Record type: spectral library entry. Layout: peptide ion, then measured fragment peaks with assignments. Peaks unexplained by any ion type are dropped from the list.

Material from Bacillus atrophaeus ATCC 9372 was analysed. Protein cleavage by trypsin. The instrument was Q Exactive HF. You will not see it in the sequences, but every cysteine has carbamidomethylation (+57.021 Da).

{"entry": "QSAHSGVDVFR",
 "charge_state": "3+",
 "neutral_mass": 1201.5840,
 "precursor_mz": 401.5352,
 "peaks": [[84.0449,241,"imm(Q-NH3)"],[88.0396,142,"imm(D)"],[101.0714,82,"a1"],[110.0715,473,"imm(H)"],[120.0807,249,"imm(F)"],[158.0921,85,"y1-NH3"],[175.1187,739,"y1"],[181.1079,63,"internal AH-CO"],[187.1078,229,"internal VD-CO"],[203.5952,276,"b4-H2O++"],[209.1034,60,"internal AH"],[215.1023,61,"internal VD"],[247.1106,158,"b5-H2O++"],[275.6215,156,"b6-H2O++"],[305.1610,301,"y2-NH3"],[322.1868,793,"y2"],[382.6693,111,"b8-H2O++"],[383.1628,64,"b8-NH3++"],[395.5286,77,"p-H2O+++"],[406.1808,94,"b4-H2O"],[407.1659,260,"b4-NH3"],[421.2545,618,"y3"],[449.7321,72,"y8-H2O++"],[458.7338,74,"y8++"],[459.2372,76,"y8++ iso1"],[494.1982,143,"b5-NH3"],[518.2688,68,"y4-H2O"],[519.2519,59,"y4-NH3"],[536.2817,999,"y4"],[551.2202,567,"b6-NH3"],[635.3521,96,"y5"],[650.2870,152,"b7-NH3"],[692.3700,255,"y6"],[765.3167,197,"b8-NH3"],[779.4015,363,"y7"]]}
Probability correct: 0.99

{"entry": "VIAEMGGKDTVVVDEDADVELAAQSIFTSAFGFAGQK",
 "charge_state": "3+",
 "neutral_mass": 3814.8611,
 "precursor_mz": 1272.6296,
 "peaks": [[314.1700,81,"internal IAE"],[332.1924,354,"y3"],[403.2293,448,"y4"],[413.2393,96,"b4"],[431.1381,101,"internal DEDA"],[550.2988,174,"y5"],[607.3193,605,"y6"],[754.3882,443,"y7"],[825.4261,336,"y8"],[901.4489,94,"b9"],[912.4572,509,"y9"],[922.9347,191,"b18++"],[1002.4907,142,"b10"],[1013.5038,558,"y10"],[1036.9935,70,"b20++"],[1083.5554,88,"b11-H2O"],[1101.5598,486,"b11"],[1142.5549,66,"y11-H2O"],[1160.5726,999,"y11"],[1200.6289,473,"b12"],[1255.6476,65,"y12-H2O"],[1299.6958,455,"b13"],[1343.6681,80,"y13-NH3"],[1360.6885,629,"y13"],[1414.7233,159,"b14"],[1470.7372,83,"y14-H2O"],[1471.7128,189,"y14-NH3"],[1488.7399,285,"y14"],[1542.7559,85,"y15-NH3"],[1543.7745,112,"b15"],[1559.7894,517,"y15"],[1630.8253,294,"y16"],[1658.7939,86,"b16"],[1743.9164,77,"y17"],[1844.8485,96,"b18"],[1872.9651,111,"y18"],[1943.9399,70,"b19"]]}
Probability correct: 0.99

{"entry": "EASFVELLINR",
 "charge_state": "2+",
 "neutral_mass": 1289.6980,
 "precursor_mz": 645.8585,
 "peaks": [[102.0551,147,"a1"],[120.0809,917,"imm(F)"],[173.0918,203,"a2"],[175.1188,272,"y1"],[183.0763,145,"b2-H2O"],[201.0867,155,"b2"],[201.1229,124,"internal VE-CO"],[207.1125,164,"internal SF-CO"],[219.1504,70,"internal FV-CO"],[229.1179,108,"internal VE"],[235.1070,95,"internal SF"],[247.1430,73,"internal FV"],[270.1081,227,"b3-H2O"],[272.1360,61,"y2-NH3"],[288.1196,145,"b3"],[289.1625,137,"y2"],[402.2450,397,"y3"],[417.1756,188,"b4-H2O"],[463.2227,67,"internal SFVE"],[515.3315,321,"y4"],[516.2479,93,"b5-H2O"],[628.4193,269,"y5"],[757.4578,999,"y6"],[856.5258,622,"y7"],[1003.5905,204,"y8"],[1090.6351,267,"y9"]]}
Probability correct: 0.99

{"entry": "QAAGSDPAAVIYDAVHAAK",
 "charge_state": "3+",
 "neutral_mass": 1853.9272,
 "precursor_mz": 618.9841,
 "peaks": [[129.1024,295,"y1-H2O"],[136.0755,395,"imm(Y)"],[147.1127,216,"y1"],[200.1037,101,"b2"],[240.1329,176,"internal PAA"],[254.1122,157,"b3-NH3"],[311.1373,119,"b4-NH3"],[339.2022,172,"internal PAAV"],[355.1621,112,"internal DPAA"],[398.1669,105,"b5-NH3"],[426.2430,278,"y4"],[512.2047,357,"b6-H2O"],[596.3507,151,"y6"],[680.2930,187,"b8-H2O"],[698.3059,125,"b8"],[711.3731,414,"y7"],[751.3370,390,"b9-H2O"],[769.3454,208,"b9"],[850.3986,272,"b10-H2O"],[868.4082,111,"b10"],[874.4414,999,"y8"],[987.5303,665,"y9"],[1086.5859,282,"y10"],[1157.6309,139,"y11"]]}
Probability correct: 0.99